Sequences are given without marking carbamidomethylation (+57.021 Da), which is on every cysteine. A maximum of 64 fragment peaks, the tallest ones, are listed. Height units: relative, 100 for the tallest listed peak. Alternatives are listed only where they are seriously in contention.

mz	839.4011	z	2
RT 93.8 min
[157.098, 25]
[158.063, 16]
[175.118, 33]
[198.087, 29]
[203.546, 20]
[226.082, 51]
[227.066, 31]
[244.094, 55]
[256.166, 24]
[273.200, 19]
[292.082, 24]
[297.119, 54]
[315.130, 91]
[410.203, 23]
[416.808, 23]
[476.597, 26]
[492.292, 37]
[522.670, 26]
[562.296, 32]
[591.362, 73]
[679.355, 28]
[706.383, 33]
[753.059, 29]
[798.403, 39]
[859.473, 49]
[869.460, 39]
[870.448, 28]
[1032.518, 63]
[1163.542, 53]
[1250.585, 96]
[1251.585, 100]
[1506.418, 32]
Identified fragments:
y1 175.118
y4 492.292
y5 591.362
y6 706.383
y7 869.460
y8 1032.518
y9 1163.542
y10 1250.585
b2 244.094
b3 315.130
b2-H2O 226.082
b2-NH3 227.066
b3-H2O 297.119
b4-H2O 410.203
y10 M+1 1251.585
Leading candidate: QDALSMYYDVIFGR - very strong, 99%
Modified residues: none | Molecular formula: C76H112N18O23S | Precursor error: +0.5 ppm | Cleavages seen: 10 of 13 | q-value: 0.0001 | Observed mass: 1676.788 Da

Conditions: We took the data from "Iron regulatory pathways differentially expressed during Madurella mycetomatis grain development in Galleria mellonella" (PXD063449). The sample originates from Madurella mycetomatis. Sample conditions: strain: MM55; material: mycelia; treatment: iron limitation; time: 7 days; medium: iron-deplete yeast nitrogen base with glucose and glutamine, pH 6.5; extract: SDS lysate, FASP tryptic digest. Protease used: trypsin. For these measurements the instrument was Q Exactive and fragmentation was done by HCD.